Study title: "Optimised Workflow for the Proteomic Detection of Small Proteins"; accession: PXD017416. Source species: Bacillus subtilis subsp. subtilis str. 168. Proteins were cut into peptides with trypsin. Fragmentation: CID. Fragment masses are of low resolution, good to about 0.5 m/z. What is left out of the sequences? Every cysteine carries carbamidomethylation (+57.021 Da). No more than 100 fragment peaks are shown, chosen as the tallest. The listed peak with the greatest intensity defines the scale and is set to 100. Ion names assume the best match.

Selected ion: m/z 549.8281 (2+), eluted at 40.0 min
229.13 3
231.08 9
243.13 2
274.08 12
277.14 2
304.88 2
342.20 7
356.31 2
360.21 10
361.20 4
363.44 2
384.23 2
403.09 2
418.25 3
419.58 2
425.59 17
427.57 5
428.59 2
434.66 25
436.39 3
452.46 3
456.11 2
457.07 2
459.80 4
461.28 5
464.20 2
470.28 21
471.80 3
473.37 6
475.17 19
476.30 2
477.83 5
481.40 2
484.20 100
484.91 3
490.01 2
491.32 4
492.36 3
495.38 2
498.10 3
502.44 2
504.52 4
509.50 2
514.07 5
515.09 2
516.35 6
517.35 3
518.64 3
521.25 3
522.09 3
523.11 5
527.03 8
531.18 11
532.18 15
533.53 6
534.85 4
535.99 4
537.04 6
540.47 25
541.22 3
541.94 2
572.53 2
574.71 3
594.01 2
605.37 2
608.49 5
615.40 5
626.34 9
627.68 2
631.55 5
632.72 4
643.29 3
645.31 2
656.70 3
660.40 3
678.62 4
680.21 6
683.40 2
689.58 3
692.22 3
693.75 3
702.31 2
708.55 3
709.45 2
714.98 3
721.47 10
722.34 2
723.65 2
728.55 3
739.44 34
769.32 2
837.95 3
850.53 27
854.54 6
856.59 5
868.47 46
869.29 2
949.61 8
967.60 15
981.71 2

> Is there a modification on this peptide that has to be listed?
No, nothing to report.

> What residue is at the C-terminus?
Leucine or isoleucine [L/I].

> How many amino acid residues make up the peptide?
It contains 9 residues.

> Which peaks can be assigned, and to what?
* 231.08 = y(2)+ +VL
* 360.21 = y(3)+ +E
* 473.37 = y(4)+ +I
* 728.55 = y(6)+ +RV
* 856.59 = y(7)+ +Q
* 243.13 = b(2)+ +EI
* 626.34 = b(5)+ +QRV
* 739.44 = b(6)+ +I
* 868.47 = b(7)+ +E
* 434.66 = b(7)++
* 967.60 = b(8)+ +V
* 484.20 = b(8)++
* 342.20 = y(3)-H2O+
* 721.47 = b(6)-H2O+
* 850.53 = b(7)-H2O+
* 949.61 = b(8)-H2O+
* 869.29 = b(7)+ 13C

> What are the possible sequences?
EIQRVIEVL
Confidence: 99%
Could also be: nothing close

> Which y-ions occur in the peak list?
y2, y3, y4, y6 and y7.

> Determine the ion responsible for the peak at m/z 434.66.
The ion b(7)++ accounts for m/z 434.66: the first 7 residues (EIQRVIE), charge 2+.